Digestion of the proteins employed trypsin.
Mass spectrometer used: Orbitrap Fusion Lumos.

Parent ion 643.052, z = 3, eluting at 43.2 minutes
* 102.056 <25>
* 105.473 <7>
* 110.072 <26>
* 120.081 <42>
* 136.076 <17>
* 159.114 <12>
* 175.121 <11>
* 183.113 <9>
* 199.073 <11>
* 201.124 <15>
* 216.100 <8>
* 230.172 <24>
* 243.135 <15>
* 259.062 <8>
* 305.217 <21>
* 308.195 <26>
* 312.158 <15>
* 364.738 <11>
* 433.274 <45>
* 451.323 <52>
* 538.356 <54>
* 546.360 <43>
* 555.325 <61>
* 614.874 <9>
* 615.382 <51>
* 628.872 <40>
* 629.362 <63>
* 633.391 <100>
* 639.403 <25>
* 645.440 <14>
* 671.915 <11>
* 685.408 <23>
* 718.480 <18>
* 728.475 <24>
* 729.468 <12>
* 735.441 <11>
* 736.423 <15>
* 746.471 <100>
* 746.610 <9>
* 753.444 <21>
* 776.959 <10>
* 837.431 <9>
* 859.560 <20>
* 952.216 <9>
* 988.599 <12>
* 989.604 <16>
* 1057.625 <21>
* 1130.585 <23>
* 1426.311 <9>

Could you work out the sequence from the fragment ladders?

Taking the precursor at m/z 643.052 with its charge of 3+, we get a neutral mass of 1926.134 Da.

y ladder (C-terminus first), start = water + proton (19.018):
y1 451.323: +432.305 = K(+304.21)
y2 538.356: +87.033 = S
y3 639.403: +101.047 = T
y4 753.444: +114.041 = N
The whole peptide (MH+) lies 1173.70 above the last y ion, matching a gap, not read here

b series read N-terminus first; origin at a proton (1.007):
b1 433.274: +432.267 = Q with the terminal +304.21
b2 546.360: +113.086 = L/I
b3 633.391: +87.031 = S
b4 746.471: +113.080 = L/I
b5 859.560: +113.089 = L/I
b6 988.599: +129.039 = E

Across the two ladders, b 988.599 to the complement of y 753.444: 186.11 = perhaps S + V (order unknown)

What the steps support is [+304.2071]-QLSLLE(186.11 Da)NTSK[+304.2071]; they leave the rest open. Read L as L or I.

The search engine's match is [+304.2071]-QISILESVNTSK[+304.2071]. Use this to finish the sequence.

SV weighs 186.100, for the gap of 186.11.
The peptide's calculated mass is 1926.128 Da.

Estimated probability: 0.99
Explained peaks:
* 633.391 = b(3)
* 746.471 = b(4)
* 538.356 = y(2)
* 451.323 = y(1)
* 615.382 = b(3)-18
* 433.274 = b(1)
* 546.360 = b(2)
* 639.403 = y(3)
* 102.056 = E immonium
* 728.475 = b(4)-18
* 305.217 = whole tag
* 753.444 = y(4)
* 1057.625 = b(7)-18
* 859.560 = b(5)
* 718.480 = a(4)
* 736.423 = y(4)-17
* 243.135 = internal LE
* 201.124 = internal IS
* 988.599 = b(6)
* 735.441 = y(4)-18
* 183.113 = internal IS-18
* 216.100 = internal NT